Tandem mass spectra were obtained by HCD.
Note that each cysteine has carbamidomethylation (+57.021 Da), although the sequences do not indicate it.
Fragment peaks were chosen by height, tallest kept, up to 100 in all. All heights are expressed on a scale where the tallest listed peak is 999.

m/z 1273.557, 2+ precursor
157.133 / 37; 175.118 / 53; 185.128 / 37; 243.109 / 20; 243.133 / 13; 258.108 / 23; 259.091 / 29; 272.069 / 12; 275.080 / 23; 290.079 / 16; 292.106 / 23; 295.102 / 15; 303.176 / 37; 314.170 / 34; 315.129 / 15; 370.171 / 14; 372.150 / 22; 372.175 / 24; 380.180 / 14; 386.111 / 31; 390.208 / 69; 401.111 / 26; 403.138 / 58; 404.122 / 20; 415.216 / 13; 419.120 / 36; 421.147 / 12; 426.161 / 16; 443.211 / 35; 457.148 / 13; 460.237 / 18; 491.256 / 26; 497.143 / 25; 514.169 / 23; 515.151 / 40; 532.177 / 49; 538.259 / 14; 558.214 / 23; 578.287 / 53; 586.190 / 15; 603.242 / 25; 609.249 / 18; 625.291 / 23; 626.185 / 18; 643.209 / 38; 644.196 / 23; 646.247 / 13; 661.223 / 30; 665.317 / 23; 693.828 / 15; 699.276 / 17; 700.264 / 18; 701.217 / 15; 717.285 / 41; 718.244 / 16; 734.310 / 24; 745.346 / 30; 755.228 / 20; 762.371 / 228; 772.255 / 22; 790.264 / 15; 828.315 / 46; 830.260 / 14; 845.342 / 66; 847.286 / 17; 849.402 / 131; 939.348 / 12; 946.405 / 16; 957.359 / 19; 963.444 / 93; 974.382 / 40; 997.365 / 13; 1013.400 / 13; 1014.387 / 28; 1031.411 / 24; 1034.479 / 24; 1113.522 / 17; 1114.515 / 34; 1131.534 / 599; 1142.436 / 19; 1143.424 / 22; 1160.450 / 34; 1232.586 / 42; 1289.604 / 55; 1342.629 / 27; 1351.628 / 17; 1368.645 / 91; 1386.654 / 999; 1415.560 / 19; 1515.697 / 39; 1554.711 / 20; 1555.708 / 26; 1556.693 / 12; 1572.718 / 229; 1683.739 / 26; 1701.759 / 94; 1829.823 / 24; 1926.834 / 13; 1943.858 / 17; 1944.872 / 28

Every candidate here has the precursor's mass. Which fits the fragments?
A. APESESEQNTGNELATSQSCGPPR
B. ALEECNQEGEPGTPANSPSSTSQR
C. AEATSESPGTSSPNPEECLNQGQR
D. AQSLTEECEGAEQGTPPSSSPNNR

ALEECNQEGEPGTPANSPSSTSQR, labeled B.

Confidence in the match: 99%
Peak annotations:
y1	175.118
y2	303.176
y3	390.208
y4	491.256
y5	578.287
y6	665.317
y7	762.371
y8	849.402
y9	963.444
y10	1034.479
y11	1131.534
y12	1232.586
y13	1289.604
y14	1386.654
y14++	693.828
y15	1515.697
y16	1572.718
y17	1701.759
y18	1829.823
y19	1943.858
b2	185.128
b3	314.170
b4	443.211
b5	603.242
b6	717.285
b7	845.342
b8	974.382
b9	1031.411
b10	1160.450
b13	1415.560
y7-NH3	745.346
y11-H2O	1113.522
y11-NH3	1114.515
y14-H2O	1368.645
y16-H2O	1554.711
y17-H2O	1683.739
y19-NH3	1926.834
b6-H2O	699.276
b6-NH3	700.264
b7-NH3	828.315
b8-NH3	957.359
b9-H2O	1013.400
b9-NH3	1014.387
b10-H2O	1142.436
b10-NH3	1143.424
a2	157.133
a4	415.216
internal NQ	243.109
internal LE	243.133
internal QE	258.108
internal EE	259.091
internal EC-H2O	272.069
internal CN	275.080
internal EC	290.079
internal QEG	315.129
internal PANS	370.171
internal NQE	372.150
internal LEE	372.175
internal ECN-H2O	386.111
internal EEC-H2O	401.111
internal CNQ	403.138
internal ECN	404.122
internal EEC	419.120
internal ECNQ	532.177
internal PGTPAN	538.259
y16-H2O isotope	1555.708
y19 isotope	1944.872